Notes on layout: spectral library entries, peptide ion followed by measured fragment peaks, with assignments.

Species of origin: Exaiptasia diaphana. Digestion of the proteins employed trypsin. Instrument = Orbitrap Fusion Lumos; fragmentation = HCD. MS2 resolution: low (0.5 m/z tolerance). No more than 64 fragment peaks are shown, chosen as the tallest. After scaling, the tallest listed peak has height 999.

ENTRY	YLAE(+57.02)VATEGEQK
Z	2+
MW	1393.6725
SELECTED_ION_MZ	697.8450
 ProductMz     height annotation
================================
    129.06        662     y1-H2O
    130.02        223
    136.08        797
    143.09        203
    147.07        288         y1
    158.99        406
    173.10        247
    175.07        329
    185.07        175
    230.10        319
    243.17        187
    244.15        183
    249.11        999         a2
    250.18        176
    255.05        176
    258.02        564
    276.14        192
    277.14        601         b2
    341.12        189
    348.12        251         b3
    357.15        381
    385.19        216
    386.10        180
    399.24        208
    461.22        318         y4
    512.36        183
    530.00        209
    534.16        213         b4
    551.09        183
    561.35        184
    584.15        186
    585.15        183
    587.26        185
    589.19        317
    590.24        233         y5
    597.38        313
    623.35        188
    632.24        213
    633.24        216         b5
    656.33        195
    660.47        243
    666.45        217
    675.28        212
    676.36        212
    679.26        176
    680.11        400
    681.03        281
    688.34        250
    689.36        263
    691.25        385         y6
    692.33        215 y6 isotope
    762.28        913         y7
    763.30        356 y7 isotope
    861.35        906         y8
    862.35        370 y8 isotope
    938.38        215
    972.30        180
   1023.32        300
   1024.40        208
   1047.39        409         y9
   1048.40        243 y9 isotope
   1118.40        829        y10
   1119.39        449 y10 isotope
   1152.38        229
Confidence: 90%

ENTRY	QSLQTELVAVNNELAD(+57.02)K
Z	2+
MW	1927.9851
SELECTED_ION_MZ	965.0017
 ProductMz     height annotation
================================
    120.11        313
    129.08        498     y1-H2O
    130.10        297
    136.06        459
    143.07        602
    147.11        254         y1
    159.04        293
    167.09        217
    201.10        227
    214.16        280
    216.12        243         b2
    229.13        203
    242.12        358
    244.14        320
    261.07        277
    272.14        289
    311.14        267     b3-H2O
    319.17        214         y2
    329.12        351         b3
    357.23        235
    389.16        999
    390.15        490         y3
    459.12        311
    460.17        331
    488.21        485
    489.18        214
    503.20        270         y4
    523.17        254
    541.20        251     b5-NH3
    542.19        213
    557.15        272
    558.15        281         b5
    559.18        256
    571.26        236
    575.21        318
    576.27        223
    629.18        229
    630.18        205
    632.23        224         y5
    648.32        214
    652.20        283
    664.50        245
    670.25        391     b6-NH3
    671.26        241
    687.34        224         b6
    688.41        205
    746.41        247         y6
    800.40        212         b7
    802.29        207
    810.61        555
    860.29        614         y7
    861.32        275 y7 isotope
    871.28        210
    928.31        244
    933.37        262
    947.31        308
    955.56        239
    956.39        204
    959.37        381         y8
   1030.38        955         y9
   1031.41        468 y9 isotope
   1129.47        518        y10
   1130.44        333 y10 isotope
   1242.50        260        y11
Confidence: 90%